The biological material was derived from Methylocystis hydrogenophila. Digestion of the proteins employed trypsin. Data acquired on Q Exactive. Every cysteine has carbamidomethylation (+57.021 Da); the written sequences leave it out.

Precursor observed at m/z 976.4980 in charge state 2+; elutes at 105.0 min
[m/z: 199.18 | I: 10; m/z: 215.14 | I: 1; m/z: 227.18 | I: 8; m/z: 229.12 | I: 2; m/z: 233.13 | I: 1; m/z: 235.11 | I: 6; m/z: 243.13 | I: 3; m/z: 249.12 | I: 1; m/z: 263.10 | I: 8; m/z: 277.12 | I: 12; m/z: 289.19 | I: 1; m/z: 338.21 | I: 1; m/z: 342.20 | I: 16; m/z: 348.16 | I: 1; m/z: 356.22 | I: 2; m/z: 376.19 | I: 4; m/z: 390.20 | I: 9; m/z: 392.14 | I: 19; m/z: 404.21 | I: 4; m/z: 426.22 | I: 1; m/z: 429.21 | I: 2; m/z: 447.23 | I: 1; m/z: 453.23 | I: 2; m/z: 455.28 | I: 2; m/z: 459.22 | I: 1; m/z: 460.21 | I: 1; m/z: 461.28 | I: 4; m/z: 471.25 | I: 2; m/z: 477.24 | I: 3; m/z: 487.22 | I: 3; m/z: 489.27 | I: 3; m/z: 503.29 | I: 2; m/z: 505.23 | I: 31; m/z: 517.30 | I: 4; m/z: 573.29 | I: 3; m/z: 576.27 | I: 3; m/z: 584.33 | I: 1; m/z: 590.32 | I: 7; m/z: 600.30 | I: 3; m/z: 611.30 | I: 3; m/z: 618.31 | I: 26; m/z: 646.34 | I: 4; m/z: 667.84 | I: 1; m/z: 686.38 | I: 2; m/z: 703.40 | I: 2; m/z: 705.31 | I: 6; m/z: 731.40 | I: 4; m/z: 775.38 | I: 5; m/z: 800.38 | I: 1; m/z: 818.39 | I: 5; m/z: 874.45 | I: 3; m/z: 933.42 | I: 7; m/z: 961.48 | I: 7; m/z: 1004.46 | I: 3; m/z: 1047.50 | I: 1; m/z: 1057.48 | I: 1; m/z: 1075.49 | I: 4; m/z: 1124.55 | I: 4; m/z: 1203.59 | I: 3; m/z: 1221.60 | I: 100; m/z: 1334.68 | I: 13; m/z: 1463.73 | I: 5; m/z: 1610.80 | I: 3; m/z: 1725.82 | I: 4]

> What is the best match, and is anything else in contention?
{"ILDFEIPYSVEEIDAAK": 0.99}

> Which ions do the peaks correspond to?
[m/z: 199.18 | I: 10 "a2"; m/z: 215.14 | I: 1 "int(EI-CO)"; m/z: 227.18 | I: 8 "b2"; m/z: 229.12 | I: 2 "int(LD)"; m/z: 233.13 | I: 1 "n/a"; m/z: 235.11 | I: 6 "int(DF-CO)"; m/z: 243.13 | I: 3 "int(EI)"; m/z: 249.12 | I: 1 "int(FE-CO)"; m/z: 263.10 | I: 8 "int(DF)"; m/z: 277.12 | I: 12 "int(FE)"; m/z: 289.19 | I: 1 "y3"; m/z: 338.21 | I: 1 "n/a"; m/z: 342.20 | I: 16 "b3"; m/z: 348.16 | I: 1 "int(PYS)"; m/z: 356.22 | I: 2 "n/a"; m/z: 376.19 | I: 4 "int(LDF)"; m/z: 390.20 | I: 9 "int(FEI)"; m/z: 392.14 | I: 19 "int(DFE)"; m/z: 404.21 | I: 4 "y4"; m/z: 426.22 | I: 1 "n/a"; m/z: 429.21 | I: 2 "y8-NH3(2+)"; m/z: 447.23 | I: 1 "int(PYSV)"; m/z: 453.23 | I: 2 "n/a"; m/z: 455.28 | I: 2 "n/a"; m/z: 459.22 | I: 1 "n/a"; m/z: 460.21 | I: 1 "n/a"; m/z: 461.28 | I: 4 "a4"; m/z: 471.25 | I: 2 "int(VEEI)"; m/z: 477.24 | I: 3 "n/a"; m/z: 487.22 | I: 3 "n/a"; m/z: 489.27 | I: 3 "b4"; m/z: 503.29 | I: 2 "n/a"; m/z: 505.23 | I: 31 "int(LDFE)"; m/z: 517.30 | I: 4 "y5"; m/z: 573.29 | I: 3 "n/a"; m/z: 576.27 | I: 3 "int(PYSVE)"; m/z: 584.33 | I: 1 "n/a"; m/z: 590.32 | I: 7 "a5"; m/z: 600.30 | I: 3 "b5-H2O"; m/z: 611.30 | I: 3 "y11(2+)"; m/z: 618.31 | I: 26 "b5"; m/z: 646.34 | I: 4 "y6"; m/z: 667.84 | I: 1 "y12(2+)"; m/z: 686.38 | I: 2 "n/a"; m/z: 703.40 | I: 2 "a6"; m/z: 705.31 | I: 6 "int(PYSVEE)"; m/z: 731.40 | I: 4 "b6"; m/z: 775.38 | I: 5 "y7"; m/z: 800.38 | I: 1 "n/a"; m/z: 818.39 | I: 5 "n/a"; m/z: 874.45 | I: 3 "y8"; m/z: 933.42 | I: 7 "n/a"; m/z: 961.48 | I: 7 "y9"; m/z: 1004.46 | I: 3 "n/a"; m/z: 1047.50 | I: 1 "n/a"; m/z: 1057.48 | I: 1 "n/a"; m/z: 1075.49 | I: 4 "n/a"; m/z: 1124.55 | I: 4 "y10"; m/z: 1203.59 | I: 3 "y11-H2O"; m/z: 1221.60 | I: 100 "y11"; m/z: 1334.68 | I: 13 "y12"; m/z: 1463.73 | I: 5 "y13"; m/z: 1610.80 | I: 3 "y14"; m/z: 1725.82 | I: 4 "y15"]

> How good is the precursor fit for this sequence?
The calculated m/z equals 976.4986; accordingly, the error equals -0.6 ppm.